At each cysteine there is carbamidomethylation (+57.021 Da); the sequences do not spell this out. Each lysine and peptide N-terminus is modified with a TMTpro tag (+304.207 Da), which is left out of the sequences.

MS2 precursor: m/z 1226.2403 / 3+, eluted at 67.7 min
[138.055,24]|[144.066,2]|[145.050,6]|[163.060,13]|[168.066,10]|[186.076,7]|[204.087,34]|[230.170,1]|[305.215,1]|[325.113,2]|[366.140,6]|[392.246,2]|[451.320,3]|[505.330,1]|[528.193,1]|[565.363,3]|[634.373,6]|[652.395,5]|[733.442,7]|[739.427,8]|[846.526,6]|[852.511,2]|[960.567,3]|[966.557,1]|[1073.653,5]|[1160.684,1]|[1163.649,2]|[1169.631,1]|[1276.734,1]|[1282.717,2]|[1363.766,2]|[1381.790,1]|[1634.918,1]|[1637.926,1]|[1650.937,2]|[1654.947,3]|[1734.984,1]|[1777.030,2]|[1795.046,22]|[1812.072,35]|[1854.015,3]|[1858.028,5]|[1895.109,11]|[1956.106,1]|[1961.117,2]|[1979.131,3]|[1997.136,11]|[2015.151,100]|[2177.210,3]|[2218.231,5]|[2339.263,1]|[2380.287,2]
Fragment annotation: HexNAc fragment at 138.06, HexNAc fragment at 144.07, HexNAc-2H2O at 168.07, HexNAc-H2O at 186.08, HexNAc at 204.09, intact tag at 305.22, HexHexNAc at 366.14, b1 at 392.25, y1 at 451.32, b2 at 505.33, Hex2HexNAc at 528.19, y2 at 565.36, b3 at 634.37, y3 at 652.40, b4 at 733.44, y4 at 739.43, b5 at 846.53, y5 at 852.51, b6 at 960.57, y6 at 966.56, b7 at 1073.65, b8 at 1160.68, Y0 at 1812.07, Y1 at 2015.15, Y2 at 2218.23, Y3 at 2380.29
Suggested sequence: SLEVLN[+1864.6342]LSSNK - 90%
PTMs: an N-glycan of composition HexNAc2Hex9 on N6
Elemental formula: C137[13C]14H256N18[15N]4O80
Theoretical neutral mass: 3675.6991 Da
Precursor error: -0.0 ppm
Cleavages seen: 10 of 10
Precursor neutral mass: 3675.699 Da

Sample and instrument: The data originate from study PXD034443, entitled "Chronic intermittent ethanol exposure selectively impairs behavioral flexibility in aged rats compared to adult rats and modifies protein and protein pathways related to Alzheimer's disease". Source species: Rattus norvegicus. Conditions of this sample: material: hippocampus; time: aged (70 weeks old at start); tmt mix: ethanol gavage and water gavage rats; fraction: 9. The digest was prepared with trypsin. The instrument in this experiment was Q Exactive HF.